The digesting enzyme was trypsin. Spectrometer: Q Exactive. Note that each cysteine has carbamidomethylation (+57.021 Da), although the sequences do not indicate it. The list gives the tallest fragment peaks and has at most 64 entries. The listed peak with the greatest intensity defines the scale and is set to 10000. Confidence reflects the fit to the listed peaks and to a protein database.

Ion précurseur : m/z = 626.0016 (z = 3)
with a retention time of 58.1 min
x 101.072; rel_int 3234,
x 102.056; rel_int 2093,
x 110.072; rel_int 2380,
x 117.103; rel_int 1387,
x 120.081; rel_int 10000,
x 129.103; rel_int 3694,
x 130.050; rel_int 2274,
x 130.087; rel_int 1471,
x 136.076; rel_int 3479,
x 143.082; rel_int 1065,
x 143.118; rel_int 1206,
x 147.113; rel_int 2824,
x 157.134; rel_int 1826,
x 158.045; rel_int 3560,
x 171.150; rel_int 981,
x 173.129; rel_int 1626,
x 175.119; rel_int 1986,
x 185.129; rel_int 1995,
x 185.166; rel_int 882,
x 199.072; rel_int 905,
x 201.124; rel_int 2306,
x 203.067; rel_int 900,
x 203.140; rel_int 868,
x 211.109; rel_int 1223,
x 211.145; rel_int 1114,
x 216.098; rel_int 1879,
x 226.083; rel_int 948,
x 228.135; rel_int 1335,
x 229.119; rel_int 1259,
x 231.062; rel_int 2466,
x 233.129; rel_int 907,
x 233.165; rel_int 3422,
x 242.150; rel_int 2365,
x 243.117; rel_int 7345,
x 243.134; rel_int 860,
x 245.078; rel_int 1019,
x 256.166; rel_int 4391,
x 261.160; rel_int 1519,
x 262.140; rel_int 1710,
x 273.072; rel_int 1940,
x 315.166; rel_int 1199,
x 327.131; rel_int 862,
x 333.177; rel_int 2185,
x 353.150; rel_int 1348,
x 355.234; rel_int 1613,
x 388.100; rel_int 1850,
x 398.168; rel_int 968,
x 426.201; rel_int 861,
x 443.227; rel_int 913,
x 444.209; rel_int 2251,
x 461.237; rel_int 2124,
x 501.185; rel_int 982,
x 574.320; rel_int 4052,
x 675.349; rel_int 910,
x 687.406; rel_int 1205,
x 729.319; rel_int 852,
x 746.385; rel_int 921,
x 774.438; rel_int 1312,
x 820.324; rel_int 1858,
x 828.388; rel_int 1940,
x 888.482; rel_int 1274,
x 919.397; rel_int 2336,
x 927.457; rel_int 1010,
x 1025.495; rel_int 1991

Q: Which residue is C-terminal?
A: K = lysine.

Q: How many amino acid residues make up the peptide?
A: 17 residues.

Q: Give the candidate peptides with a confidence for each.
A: FLQSQAAIENSILQADK
Assignment confidence: confident, 99%

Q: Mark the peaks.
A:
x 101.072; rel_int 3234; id imm. Q,
x 102.056; rel_int 2093; id imm. E,
x 110.072; rel_int 2380; id unknown,
x 117.103; rel_int 1387; id unknown,
x 120.081; rel_int 10000; id imm. F,
x 129.103; rel_int 3694; id y1-18,
x 130.050; rel_int 2274; id unknown,
x 130.087; rel_int 1471; id y1-17,
x 136.076; rel_int 3479; id unknown,
x 143.082; rel_int 1065; id unknown,
x 143.118; rel_int 1206; id unknown,
x 147.113; rel_int 2824; id y1,
x 157.134; rel_int 1826; id unknown,
x 158.045; rel_int 3560; id unknown,
x 171.150; rel_int 981; id unknown,
x 173.129; rel_int 1626; id unknown,
x 175.119; rel_int 1986; id unknown,
x 185.129; rel_int 1995; id unknown,
x 185.166; rel_int 882; id unknown,
x 199.072; rel_int 905; id unknown,
x 201.124; rel_int 2306; id unknown,
x 203.067; rel_int 900; id unknown,
x 203.140; rel_int 868; id unknown,
x 211.109; rel_int 1223; id unknown,
x 211.145; rel_int 1114; id unknown,
x 216.098; rel_int 1879; id unknown,
x 226.083; rel_int 948; id unknown,
x 228.135; rel_int 1335; id unknown,
x 229.119; rel_int 1259; id unknown,
x 231.062; rel_int 2466; id unknown,
x 233.129; rel_int 907; id unknown,
x 233.165; rel_int 3422; id a2,
x 242.150; rel_int 2365; id unknown,
x 243.117; rel_int 7345; id unknown,
x 243.134; rel_int 860; id unknown,
x 245.078; rel_int 1019; id unknown,
x 256.166; rel_int 4391; id AAI internal,
x 261.160; rel_int 1519; id b2,
x 262.140; rel_int 1710; id y2,
x 273.072; rel_int 1940; id unknown,
x 315.166; rel_int 1199; id y3-18,
x 327.131; rel_int 862; id unknown,
x 333.177; rel_int 2185; id y3,
x 353.150; rel_int 1348; id unknown,
x 355.234; rel_int 1613; id ILQ internal,
x 388.100; rel_int 1850; id unknown,
x 398.168; rel_int 968; id unknown,
x 426.201; rel_int 861; id unknown,
x 443.227; rel_int 913; id y4-18,
x 444.209; rel_int 2251; id y4-17,
x 461.237; rel_int 2124; id y4,
x 501.185; rel_int 982; id unknown,
x 574.320; rel_int 4052; id y5,
x 675.349; rel_int 910; id b6,
x 687.406; rel_int 1205; id y6,
x 729.319; rel_int 852; id unknown,
x 746.385; rel_int 921; id b7,
x 774.438; rel_int 1312; id y7,
x 820.324; rel_int 1858; id unknown,
x 828.388; rel_int 1940; id unknown,
x 888.482; rel_int 1274; id y8,
x 919.397; rel_int 2336; id unknown,
x 927.457; rel_int 1010; id unknown,
x 1025.495; rel_int 1991; id unknown